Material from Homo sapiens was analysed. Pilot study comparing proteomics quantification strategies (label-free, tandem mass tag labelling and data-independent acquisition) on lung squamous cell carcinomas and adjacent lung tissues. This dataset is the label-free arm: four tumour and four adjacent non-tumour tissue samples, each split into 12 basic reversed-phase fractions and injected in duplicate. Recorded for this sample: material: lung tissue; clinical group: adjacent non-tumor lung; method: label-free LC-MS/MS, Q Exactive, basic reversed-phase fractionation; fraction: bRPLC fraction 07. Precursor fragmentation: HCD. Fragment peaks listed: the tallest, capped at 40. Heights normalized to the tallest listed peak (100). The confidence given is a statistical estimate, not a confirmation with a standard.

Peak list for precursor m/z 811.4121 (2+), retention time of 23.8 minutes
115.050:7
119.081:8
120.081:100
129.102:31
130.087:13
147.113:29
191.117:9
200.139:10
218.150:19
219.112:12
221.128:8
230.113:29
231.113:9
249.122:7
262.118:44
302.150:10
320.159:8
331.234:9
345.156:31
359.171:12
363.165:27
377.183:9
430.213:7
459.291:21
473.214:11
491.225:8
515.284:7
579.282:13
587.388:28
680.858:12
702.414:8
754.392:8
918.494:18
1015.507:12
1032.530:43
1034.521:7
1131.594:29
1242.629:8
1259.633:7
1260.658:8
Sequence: [Carbamyl]-AFTQVNSEDKGALAK (very strong, 99%)
Elemental formula: C69H112N20O25 | Calculated mass: 1620.8107 Da | Share of listed intensity explained: 86% | Source protein: Large ribosomal subunit protein eL8 (RPL7A, P62424) | Protein's organism: Homo sapiens | Observed mass: 1620.810 Da | Stretches of unproven order: S7-E8, G11-A12
Peak labels: 147.113 y1 +K, 218.150 y2 +A, 331.234 y3 +L, 459.291 y5 +GA, 587.388 y6 +K, 702.414 y7 +D, 918.494 y9 +SE, 1032.530 y10 +N, 1131.594 y11 +V, 680.858 y13++ +TQ, 754.392 y14++ +F, 115.050 b1 +[Carbamyl]-A, 262.118 b2 +F, 363.165 b3 +T, 491.225 b4 +Q, 129.102 y1-H2O, 130.087 y1-NH3, 200.139 y2-H2O, 1015.507 y10-NH3, 1242.629 y12-NH3, 345.156 b3-H2O, 473.214 b4-H2O, 221.128 int. FT-CO, 230.113 int. TQ, 231.113 int. FT-H2O, 249.122 int. FT, 359.171 int. FTQ-H2O, 377.183 int. FTQ, 120.081 imm. F